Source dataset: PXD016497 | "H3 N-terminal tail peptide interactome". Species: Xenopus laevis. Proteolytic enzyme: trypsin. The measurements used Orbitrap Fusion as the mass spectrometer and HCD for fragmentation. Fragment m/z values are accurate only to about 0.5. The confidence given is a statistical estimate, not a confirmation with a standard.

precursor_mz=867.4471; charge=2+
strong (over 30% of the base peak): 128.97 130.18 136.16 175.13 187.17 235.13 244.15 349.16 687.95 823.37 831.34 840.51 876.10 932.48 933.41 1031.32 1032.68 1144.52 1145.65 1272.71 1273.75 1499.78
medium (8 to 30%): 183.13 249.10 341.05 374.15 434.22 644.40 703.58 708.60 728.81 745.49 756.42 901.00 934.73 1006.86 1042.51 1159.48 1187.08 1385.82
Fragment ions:
m/z 175.13: y1
m/z 235.13: b2
m/z 349.16: b3
m/z 374.15: y3
m/z 434.22: a4
m/z 703.58: b6
m/z 831.34: y7
m/z 932.48: y8
m/z 933.41: y8 M+1
m/z 1031.32: y9
m/z 1144.52: y10
m/z 1145.65: y10 M+1
m/z 1272.71: y11
m/z 1273.75: y11 M+1
m/z 1385.82: y12
m/z 1499.78: y13
Best candidate: SM[Oxidation]NIQLVTSQIEAQR (firm, 99%)
Modifications: oxidation on M2; Precursor mass error: +1.1 ppm; Backbone bonds with an ion: 9 of 14; From protein: THO complex subunit 4-B (alyref-b, Q6GLW1); Protein's organism: Xenopus laevis; Measured neutral mass: 1732.880 Da; Residues the ladder does not order: S1-M2, S9-E12, A13-Q14